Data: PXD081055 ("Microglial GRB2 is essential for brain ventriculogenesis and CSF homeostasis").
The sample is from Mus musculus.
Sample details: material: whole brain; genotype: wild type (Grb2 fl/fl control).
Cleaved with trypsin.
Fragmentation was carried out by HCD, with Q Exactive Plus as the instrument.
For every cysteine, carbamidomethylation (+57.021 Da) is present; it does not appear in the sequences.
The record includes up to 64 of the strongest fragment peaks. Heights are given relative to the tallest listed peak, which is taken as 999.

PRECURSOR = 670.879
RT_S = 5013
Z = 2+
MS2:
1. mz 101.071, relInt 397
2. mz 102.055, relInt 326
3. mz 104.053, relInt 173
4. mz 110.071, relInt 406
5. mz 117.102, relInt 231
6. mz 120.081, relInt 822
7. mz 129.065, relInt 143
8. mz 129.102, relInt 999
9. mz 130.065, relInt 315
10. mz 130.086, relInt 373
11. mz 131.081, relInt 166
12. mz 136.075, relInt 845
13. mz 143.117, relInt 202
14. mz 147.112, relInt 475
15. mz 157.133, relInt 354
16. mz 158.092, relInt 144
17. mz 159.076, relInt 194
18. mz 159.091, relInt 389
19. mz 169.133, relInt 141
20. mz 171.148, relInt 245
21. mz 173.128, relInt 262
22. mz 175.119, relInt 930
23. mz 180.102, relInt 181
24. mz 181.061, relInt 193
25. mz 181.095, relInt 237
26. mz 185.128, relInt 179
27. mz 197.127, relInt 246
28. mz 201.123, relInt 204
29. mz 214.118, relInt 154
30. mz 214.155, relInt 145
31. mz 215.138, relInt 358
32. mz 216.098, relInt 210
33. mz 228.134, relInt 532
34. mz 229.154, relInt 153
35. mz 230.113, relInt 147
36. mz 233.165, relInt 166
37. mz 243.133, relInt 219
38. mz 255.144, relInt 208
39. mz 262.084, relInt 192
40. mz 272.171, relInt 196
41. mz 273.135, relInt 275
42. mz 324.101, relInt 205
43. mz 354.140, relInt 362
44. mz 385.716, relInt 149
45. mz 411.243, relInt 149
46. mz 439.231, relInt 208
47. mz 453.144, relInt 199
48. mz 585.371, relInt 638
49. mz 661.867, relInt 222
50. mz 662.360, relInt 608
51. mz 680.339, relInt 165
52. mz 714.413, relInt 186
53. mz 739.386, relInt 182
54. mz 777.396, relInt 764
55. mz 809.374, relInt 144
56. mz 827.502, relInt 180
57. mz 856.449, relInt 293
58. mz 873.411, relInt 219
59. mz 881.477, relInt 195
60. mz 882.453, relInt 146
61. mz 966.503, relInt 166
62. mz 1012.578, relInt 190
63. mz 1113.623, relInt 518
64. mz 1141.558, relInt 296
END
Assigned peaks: 175.119: y1+ +R; 585.371: y5+; 714.413: y6+ +E; 827.502: y7+ +L; 1012.578: y9+ +GQ; 1113.623: y10+ +T; 228.134: b2+ +VQ; 158.092: y1-NH3+; 661.867: prec-H2O++; 662.360: prec-NH3++; 101.071: imm(Q); 102.055: imm(E)
Possible identities:
- VQTGQLEPLLSR (confidence 99%)
Modified residues: none | Chemical formula: C58H101N17O19 | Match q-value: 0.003 | Protein match: Proline dehydrogenase 1, mitochondrial (Prodh, Q9WU79) | Protein's organism: Mus musculus | Order not fixed by the main ion series: V1-Q2, G4-Q5, P8-S11